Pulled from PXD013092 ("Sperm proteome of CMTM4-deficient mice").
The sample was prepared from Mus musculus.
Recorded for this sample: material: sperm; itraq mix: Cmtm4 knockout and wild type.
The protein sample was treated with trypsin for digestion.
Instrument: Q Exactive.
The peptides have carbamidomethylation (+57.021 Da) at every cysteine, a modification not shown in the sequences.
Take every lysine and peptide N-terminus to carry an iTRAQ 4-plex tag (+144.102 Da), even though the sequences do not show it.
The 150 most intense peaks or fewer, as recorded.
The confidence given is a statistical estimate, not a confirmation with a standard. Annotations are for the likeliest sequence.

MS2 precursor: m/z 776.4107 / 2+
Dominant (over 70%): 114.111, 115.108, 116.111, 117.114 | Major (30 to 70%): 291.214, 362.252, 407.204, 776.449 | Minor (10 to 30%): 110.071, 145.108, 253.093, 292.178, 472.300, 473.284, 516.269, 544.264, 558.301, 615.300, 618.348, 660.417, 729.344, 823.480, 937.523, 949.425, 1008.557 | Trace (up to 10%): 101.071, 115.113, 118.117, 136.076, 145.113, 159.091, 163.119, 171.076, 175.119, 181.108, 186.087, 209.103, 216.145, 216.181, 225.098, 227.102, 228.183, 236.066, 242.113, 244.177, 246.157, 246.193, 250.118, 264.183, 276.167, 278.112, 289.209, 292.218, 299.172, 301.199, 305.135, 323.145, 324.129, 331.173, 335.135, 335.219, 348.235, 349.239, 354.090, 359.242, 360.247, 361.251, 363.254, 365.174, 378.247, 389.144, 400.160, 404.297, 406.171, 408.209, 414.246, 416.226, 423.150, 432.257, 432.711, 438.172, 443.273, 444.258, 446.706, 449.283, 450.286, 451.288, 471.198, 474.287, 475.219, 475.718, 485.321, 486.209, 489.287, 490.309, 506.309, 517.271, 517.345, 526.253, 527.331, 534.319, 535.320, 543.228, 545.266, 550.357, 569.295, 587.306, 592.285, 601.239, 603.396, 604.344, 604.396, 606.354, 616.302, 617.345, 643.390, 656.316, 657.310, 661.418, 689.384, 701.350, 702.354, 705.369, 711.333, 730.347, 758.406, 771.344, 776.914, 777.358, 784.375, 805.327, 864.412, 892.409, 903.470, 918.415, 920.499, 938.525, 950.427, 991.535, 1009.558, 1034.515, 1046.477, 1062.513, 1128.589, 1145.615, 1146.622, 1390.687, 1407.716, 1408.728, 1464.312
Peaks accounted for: 115.108 [reporter ion], 114.111 [reporter ion], 117.114 [reporter ion], 116.111 [reporter ion], 407.204 [b2], 291.214 [y1], 362.252 [y2], 516.269 [a3], 544.264 [b3], 660.417 [y5], 145.108 [cleaved tag], 473.284 [y3-NH3], 729.344 [b5], 937.523 [y7], 823.480 [y6], 615.300 [b4], 1008.557 [y8], 110.071 [immonium H], 292.178 [b1], 253.093 [int N[Deamidated]H], 472.300 [y3-H2O], 949.425 [b7], 209.103 [int HA], 603.396 [y4], 1145.615 [y9], 490.309 [y3], 335.135 [int NYG], 408.209 [b2 isotope], 324.129 [int N[Deamidated]HA], 475.219 [b7++], 292.218 [y1 isotope], 278.112 [int NY], 892.409 [b6], 1009.558 [y8 isotope], 363.254 [y2 isotope], 864.412 [a6], 323.145 [int HAN], 1146.622 [y9 isotope], 1062.513 [b8], 264.183 [a1], 920.499 [y7-NH3], 730.347 [b5 isotope], 115.113 [reporter ion], 643.390 [y5-NH3], 545.266 [b3 isotope], 661.418 [y5 isotope], 938.525 [y7 isotope], 438.172 [int N[Deamidated]HAN], 587.306 [a4], 181.108 [int HA-CO], 1034.515 [a8], 101.071 [immonium Q], 486.209 [int HANY], 701.350 [a5], 225.098 [int N[Deamidated]H-CO], 517.271 [a3 isotope], 446.706 [b6++], 406.171 [int ANYG], 250.118 [int NY-CO], 991.535 [y8-NH3], 118.117 [reporter ion isotope], 136.076 [immonium Y], 474.287 [y3-NH3 isotope], 616.302 [b4 isotope], 950.427 [b7 isotope], 711.333 [b5-H2O], 604.396 [y4 isotope], 299.172 [int GLQ], 475.718 [b7++ isotope], 526.253 [b3-H2O], 186.087 [int AN], 365.174 [b5++], 1128.589 [y9-NH3], 702.354 [a5 isotope]
Interpretation: FN[Deamidated]HANYGLQAK, almost certain, 99%
Chemical formula: C65[13C]6H106N18[15N]2O19
Precursor mass error: -1.1 ppm
Matched intensity: 75%
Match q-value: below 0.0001
Measured neutral mass: 1550.807 Da
Order taken from the database: none